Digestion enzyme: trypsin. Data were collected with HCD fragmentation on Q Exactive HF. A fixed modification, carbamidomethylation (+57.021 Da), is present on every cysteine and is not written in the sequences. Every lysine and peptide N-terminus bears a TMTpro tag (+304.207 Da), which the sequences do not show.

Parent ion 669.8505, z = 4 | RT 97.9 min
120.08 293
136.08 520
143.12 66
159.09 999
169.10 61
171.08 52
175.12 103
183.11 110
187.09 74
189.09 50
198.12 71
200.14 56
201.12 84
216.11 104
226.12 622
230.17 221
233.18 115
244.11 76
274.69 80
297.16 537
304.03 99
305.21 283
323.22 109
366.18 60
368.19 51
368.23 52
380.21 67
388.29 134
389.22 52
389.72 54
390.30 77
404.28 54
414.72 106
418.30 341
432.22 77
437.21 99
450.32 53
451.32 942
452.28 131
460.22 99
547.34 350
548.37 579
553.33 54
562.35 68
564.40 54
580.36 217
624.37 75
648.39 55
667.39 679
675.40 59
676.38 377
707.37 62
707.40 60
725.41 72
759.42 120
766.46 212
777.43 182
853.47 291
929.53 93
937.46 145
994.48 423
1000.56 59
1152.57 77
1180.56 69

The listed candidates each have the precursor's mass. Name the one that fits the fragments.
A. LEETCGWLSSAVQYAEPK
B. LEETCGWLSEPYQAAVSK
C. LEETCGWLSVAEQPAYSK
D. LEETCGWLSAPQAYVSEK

Pick D, LEETCGWLSAPQAYVSEK. b and y ion matches: 10 for A, 8 for B, 8 for C and 13 for D.

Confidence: confident
Matched peaks: 451.32 [y1 +K], 580.36 [y2 +E], 667.39 [y3 +S], 766.46 [y4 +V], 929.53 [y5 +Y], 1000.56 [y6 +A], 418.30 [b1 +L], 547.34 [b2 +E], 676.38 [b3 +E], 777.43 [b4 +T], 937.46 [b5 +C], 994.48 [b6 +G], 1180.56 [b7 +W], 562.35 [y2-H2O], 759.42 [b4-H2O], 390.30 [a1], 648.39 [a3], 1152.57 [a7], 169.10 [internal AP], 183.11 [internal LS-H2O], 198.12 [internal PQ-CO], 201.12 [internal LS], 216.11 [internal GW-CO], 226.12 [internal PQ], 244.11 [internal GW], 297.16 [internal APQ], 368.19 [internal APQA], 460.22 [internal PQAY], 136.08 [imm(Y)], 159.09 [imm(W)], 305.21 [intact tag]